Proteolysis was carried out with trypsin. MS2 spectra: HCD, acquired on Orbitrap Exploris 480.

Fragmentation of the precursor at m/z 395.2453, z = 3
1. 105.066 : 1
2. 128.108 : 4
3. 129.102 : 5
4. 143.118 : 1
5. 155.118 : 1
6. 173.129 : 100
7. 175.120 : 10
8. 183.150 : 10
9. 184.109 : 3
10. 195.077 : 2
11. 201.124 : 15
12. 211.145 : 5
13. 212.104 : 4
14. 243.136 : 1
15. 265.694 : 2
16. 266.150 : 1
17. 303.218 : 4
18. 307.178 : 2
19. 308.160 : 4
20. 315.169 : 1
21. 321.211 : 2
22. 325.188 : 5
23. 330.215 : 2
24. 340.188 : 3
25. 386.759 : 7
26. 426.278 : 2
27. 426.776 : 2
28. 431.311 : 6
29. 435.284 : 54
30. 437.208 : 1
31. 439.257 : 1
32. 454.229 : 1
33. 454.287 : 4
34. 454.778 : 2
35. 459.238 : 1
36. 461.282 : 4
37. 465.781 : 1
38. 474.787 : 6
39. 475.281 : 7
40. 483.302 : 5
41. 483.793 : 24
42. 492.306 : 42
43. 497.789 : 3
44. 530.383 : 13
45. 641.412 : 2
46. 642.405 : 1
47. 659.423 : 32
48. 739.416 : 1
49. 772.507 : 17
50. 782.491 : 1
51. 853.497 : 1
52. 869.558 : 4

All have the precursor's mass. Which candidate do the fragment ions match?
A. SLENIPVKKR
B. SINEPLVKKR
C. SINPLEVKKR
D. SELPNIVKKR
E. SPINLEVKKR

Pick C, SINPLEVKKR.

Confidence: 0.99
Fragment assignments: a2 173.129, y1 175.120, int PL-CO 183.150, int NP-CO 184.109, b2 201.124, int PL 211.145, int NP 212.104, int LE 243.136, y4 2+ 265.694, y2 303.218, b3 315.169, y5-H2O 2+ 321.211, int INP 325.188, y5 2+ 330.215, int PLE 340.188, y6 2+ 386.759, y7-H2O 2+ 426.278, y7-H2O 2+ 13C 426.776, y3 431.311, y7 2+ 435.284, int PLEV 439.257, int NPLE 454.229, y8-H2O 2+ 483.302, y8-NH3 2+ 483.793, y8 2+ 492.306, y4 530.383, y5-H2O 641.412, y5 659.423, y6 772.507, y7 869.558